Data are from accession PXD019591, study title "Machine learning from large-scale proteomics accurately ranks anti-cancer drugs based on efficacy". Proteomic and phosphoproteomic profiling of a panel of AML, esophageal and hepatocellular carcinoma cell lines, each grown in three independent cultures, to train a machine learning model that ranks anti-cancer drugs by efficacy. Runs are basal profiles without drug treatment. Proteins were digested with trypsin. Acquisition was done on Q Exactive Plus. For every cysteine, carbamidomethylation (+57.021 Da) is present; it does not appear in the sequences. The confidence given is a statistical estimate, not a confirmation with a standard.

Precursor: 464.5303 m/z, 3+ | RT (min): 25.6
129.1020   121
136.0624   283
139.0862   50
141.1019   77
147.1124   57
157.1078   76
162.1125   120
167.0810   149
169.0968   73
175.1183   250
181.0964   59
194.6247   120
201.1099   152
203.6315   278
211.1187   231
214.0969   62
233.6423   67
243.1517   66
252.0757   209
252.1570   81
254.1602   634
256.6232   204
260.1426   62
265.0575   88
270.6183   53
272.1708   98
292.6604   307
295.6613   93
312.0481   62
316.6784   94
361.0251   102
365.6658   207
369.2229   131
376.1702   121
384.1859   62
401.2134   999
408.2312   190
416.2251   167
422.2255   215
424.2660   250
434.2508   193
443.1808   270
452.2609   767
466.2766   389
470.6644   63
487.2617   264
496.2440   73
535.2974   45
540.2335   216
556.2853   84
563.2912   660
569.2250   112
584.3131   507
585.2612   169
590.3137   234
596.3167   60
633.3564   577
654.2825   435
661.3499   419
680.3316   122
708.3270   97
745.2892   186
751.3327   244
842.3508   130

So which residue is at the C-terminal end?
Arginine (R).

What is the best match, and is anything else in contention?
1. RPPTPCS(+79.97)DPER	99%

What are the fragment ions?
y1-H2O 157.1078, y1 175.1183, y3++ 201.1099, b2 254.1602, y3-NH3 384.1859, y3 401.2134, a4 424.2660, b4-H2O 434.2508, b4 452.2609, y7++ 470.6644, y5-H3PO4 585.2612, y6-H3PO4 745.2892, y7-H3PO4 842.3508

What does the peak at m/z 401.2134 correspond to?
At m/z 401.2134: y3, corresponding to the last 3 residues (PER), charge 1+.

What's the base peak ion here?
The signal at m/z 401.2134 corresponds to y3, namely the last 3 residues (PER), charge 1+.

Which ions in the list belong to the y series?
y1, y3 and y7.